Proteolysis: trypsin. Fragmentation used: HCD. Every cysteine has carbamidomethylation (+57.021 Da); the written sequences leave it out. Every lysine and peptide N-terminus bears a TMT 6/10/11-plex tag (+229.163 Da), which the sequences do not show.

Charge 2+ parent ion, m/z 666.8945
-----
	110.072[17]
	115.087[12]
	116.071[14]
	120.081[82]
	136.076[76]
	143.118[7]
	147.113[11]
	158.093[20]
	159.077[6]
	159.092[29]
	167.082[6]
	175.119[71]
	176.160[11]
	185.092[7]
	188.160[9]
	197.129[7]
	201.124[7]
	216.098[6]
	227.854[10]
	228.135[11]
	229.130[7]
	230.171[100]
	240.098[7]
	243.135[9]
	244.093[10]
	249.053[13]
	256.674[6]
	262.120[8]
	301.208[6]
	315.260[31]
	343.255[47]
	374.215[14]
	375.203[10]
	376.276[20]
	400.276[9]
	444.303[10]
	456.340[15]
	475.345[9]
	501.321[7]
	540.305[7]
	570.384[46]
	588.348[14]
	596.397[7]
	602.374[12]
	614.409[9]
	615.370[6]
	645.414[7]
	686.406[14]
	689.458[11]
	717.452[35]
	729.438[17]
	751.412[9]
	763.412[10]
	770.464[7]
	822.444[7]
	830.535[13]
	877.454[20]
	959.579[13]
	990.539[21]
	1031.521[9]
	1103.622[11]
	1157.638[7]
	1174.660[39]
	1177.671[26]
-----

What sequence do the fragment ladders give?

The precursor appears at m/z 666.8945 with charge 2+; its neutral mass is 1331.774 Da.

The y ladder begins at 19.018 (water plus a proton) and is read from the C-terminus:
y1 175.119: +156.101 = R
y3 374.215: +199.096 = tentatively A + Q, order unknown
y(n) 763.412: +389.197 = residues left unassigned
y(n) 877.454: +114.042 = N
y(n) 990.539: +113.085 = L/I
From: last y ion; to: whole peptide (MH+); difference: 342.24 = L/I with the terminal +229.16

b ions in order from the N-terminus, measured from a proton (1.007):
b1 343.255: +342.248 = L/I with the terminal +229.16
b2 456.340: +113.085 = L/I
b3 570.384: +114.044 = N
b4 717.452: +147.068 = F
b5 830.535: +113.083 = L/I
b6 959.579: +129.044 = E
From the last b ion to the whole peptide (MH+, less water): 355.19 = residues left unassigned

That gives LLNFLE[199.096]R; these steps do not settle the rest. Any L could be I.

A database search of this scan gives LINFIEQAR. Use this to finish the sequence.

- QA: calculated 199.096, observed 199.096
Total: 1331.776 Da calculated, 1331.774 Da from the precursor.

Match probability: 0.99
Marked peaks: 175.119 = y_1, 374.215 = y_3, 763.412 = y_6, 877.454 = y_7, 990.539 = y_8, 343.255 = b_1, 456.340 = b_2, 570.384 = b_3, 717.452 = b_4, 830.535 = b_5, 959.579 = b_6, 158.093 = y_1-NH3, 229.130 = y_2-NH3, 315.260 = a_1, 689.458 = a_4, 375.203 = internal-INF, 120.081 = imm F, 230.171 = tag ion